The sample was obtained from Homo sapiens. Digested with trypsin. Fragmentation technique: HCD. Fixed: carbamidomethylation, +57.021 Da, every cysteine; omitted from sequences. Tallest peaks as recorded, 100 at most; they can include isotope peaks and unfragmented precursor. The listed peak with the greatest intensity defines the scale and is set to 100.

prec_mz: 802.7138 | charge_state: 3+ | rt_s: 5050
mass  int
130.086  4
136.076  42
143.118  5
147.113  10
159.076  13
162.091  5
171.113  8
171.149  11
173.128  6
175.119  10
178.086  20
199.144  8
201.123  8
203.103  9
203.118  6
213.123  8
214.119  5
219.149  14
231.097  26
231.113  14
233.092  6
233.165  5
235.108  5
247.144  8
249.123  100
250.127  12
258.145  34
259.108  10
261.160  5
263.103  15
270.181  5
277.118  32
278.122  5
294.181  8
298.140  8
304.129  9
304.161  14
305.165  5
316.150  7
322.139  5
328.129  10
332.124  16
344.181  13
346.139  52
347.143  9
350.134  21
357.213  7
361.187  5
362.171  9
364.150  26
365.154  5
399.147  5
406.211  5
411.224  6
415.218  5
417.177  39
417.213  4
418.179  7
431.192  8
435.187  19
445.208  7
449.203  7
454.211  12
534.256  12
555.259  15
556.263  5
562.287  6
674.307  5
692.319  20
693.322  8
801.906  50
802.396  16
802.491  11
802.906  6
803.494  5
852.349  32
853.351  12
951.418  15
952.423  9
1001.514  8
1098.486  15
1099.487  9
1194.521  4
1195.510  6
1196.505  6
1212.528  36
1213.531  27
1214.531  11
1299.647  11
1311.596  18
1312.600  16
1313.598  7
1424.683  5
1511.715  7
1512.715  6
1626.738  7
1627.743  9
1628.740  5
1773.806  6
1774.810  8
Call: [Acetyl]-AYSAVVFDSLVNFVCHTCFK (confident)
Modifications: acetylation on the N-terminus
Source protein: Histone-lysine N-methyltransferase SMYD1 (SMYD1, Q8NB12)
Taxon: Homo sapiens
Marked peaks: 130.086 -> y1-NH3, 136.076 -> Imm-Y, 143.118 -> internal AV-CO, 147.113 -> y1, 159.076 -> internal SA, 171.113 -> internal AV, 171.149 -> internal VV-CO, 173.128 -> internal SL-CO, 199.144 -> internal VV, 201.123 -> internal SL, 214.119 -> internal VN, 219.149 -> internal VF-CO, 235.108 -> internal FD-CO, 247.144 -> internal VF, 249.123 -> a2, 250.127 -> a2 iso1, 258.145 -> internal SAV, 259.108 -> b2-H2O, 263.103 -> internal FD, 270.181 -> internal AVV, 277.118 -> b2, 278.122 -> b2 iso1, 294.181 -> y2, 298.140 -> internal DSL-H2O, 304.129 -> internal YSA-H2O, 316.150 -> internal DSL, 322.139 -> internal YSA, 332.124 -> internal FDS-H2O, 346.139 -> b3-H2O, 347.143 -> b3-H2O iso1, 350.134 -> internal FDS, 357.213 -> internal SAVV, 361.187 -> internal VNF, 362.171 -> internal VFD, 364.150 -> b3, 365.154 -> b3 iso1, 399.147 -> internal CHT, 415.218 -> internal DSLV, 417.177 -> b4-H2O, 418.179 -> b4-H2O iso1, 435.187 -> b4, 449.203 -> internal VFDS, 454.211 -> y3, 534.256 -> b5, 555.259 -> y4, 556.263 -> y4 iso1, 674.307 -> y5-H2O, 692.319 -> y5, 693.322 -> y5 iso1, 852.349 -> y6, 853.351 -> y6 iso1, 951.418 -> y7, 952.423 -> y7 iso1, 1098.486 -> y8, 1099.487 -> y8 iso1, 1194.521 -> y9-H2O, 1195.510 -> y9-NH3, 1196.505 -> y9-NH3 iso1, 1212.528 -> y9, 1213.531 -> y9 iso1, 1214.531 -> y9 iso2, 1311.596 -> y10, 1312.600 -> y10 iso1, 1313.598 -> y10 iso2, 1424.683 -> y11, 1511.715 -> y12, 1512.715 -> y12 iso1, 1626.738 -> y13, 1627.743 -> y13 iso1, 1628.740 -> y13 iso2, 1773.806 -> y14, 1774.810 -> y14 iso1